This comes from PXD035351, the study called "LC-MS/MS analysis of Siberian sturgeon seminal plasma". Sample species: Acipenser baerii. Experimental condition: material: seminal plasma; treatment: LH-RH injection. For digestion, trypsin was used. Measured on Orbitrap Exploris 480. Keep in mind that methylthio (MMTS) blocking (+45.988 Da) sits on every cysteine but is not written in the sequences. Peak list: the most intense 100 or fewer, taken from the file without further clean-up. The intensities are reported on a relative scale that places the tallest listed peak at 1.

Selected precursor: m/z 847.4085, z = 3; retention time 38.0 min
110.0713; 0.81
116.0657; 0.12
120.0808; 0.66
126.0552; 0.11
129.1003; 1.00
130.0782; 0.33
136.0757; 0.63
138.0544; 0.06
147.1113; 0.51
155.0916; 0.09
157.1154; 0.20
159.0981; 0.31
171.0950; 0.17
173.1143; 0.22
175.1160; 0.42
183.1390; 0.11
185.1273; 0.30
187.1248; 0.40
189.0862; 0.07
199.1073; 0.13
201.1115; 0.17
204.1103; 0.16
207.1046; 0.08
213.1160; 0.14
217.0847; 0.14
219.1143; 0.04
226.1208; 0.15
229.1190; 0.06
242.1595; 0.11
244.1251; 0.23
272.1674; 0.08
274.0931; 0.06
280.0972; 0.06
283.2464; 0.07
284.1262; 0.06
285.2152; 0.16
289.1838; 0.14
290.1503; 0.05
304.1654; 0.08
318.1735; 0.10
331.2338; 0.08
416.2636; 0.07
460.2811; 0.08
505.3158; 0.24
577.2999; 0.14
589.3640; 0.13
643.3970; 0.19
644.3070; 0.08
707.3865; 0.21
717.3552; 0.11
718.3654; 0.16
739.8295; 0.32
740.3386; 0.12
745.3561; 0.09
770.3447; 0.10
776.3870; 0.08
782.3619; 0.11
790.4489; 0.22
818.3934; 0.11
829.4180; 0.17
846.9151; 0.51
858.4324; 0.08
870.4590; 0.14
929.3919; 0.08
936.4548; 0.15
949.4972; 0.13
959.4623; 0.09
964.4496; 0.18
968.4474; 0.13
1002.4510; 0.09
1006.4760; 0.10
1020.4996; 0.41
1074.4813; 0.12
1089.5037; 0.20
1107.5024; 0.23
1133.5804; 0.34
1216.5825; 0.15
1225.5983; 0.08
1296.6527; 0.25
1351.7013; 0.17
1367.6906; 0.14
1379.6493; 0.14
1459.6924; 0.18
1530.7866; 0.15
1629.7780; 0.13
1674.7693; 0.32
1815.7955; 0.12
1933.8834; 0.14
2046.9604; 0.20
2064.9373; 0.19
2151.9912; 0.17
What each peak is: 175.12 = y1, 790.45 = y8, 1020.50 = y10, 1133.58 = y11, 1296.65 = y12, 717.36 = y13++, 964.45 = y17++, 2151.99 = y19, 776.39 = b7, 1006.48 = b9, 1107.50 = b10, 818.39 = b14++, 2064.94 = b19, 2046.96 = y18-H2O, 1089.50 = b10-H2O, 1074.48 = b20-H2O++, 110.07 = immonium H, 120.08 = immonium F, 136.08 = immonium Y
Peptide candidates:
  GLFASHYTETHYLDDGSAVTVTR, probability 99%
Modifications: none
Formula: C112H166N30O38
Error: +2.3 ppm
Explained intensity: 32%
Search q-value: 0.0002
From protein: Disintegrin and metalloproteinase domain-containing protein 12-like isoform X1 (Adam12, A0AAD8DD86)
Location: 105-127
Precursor neutral mass: 2539.204 Da
Residues the ladder does not order: G1-A4, S5-H6, T8-E9, G16-V19, T20-T22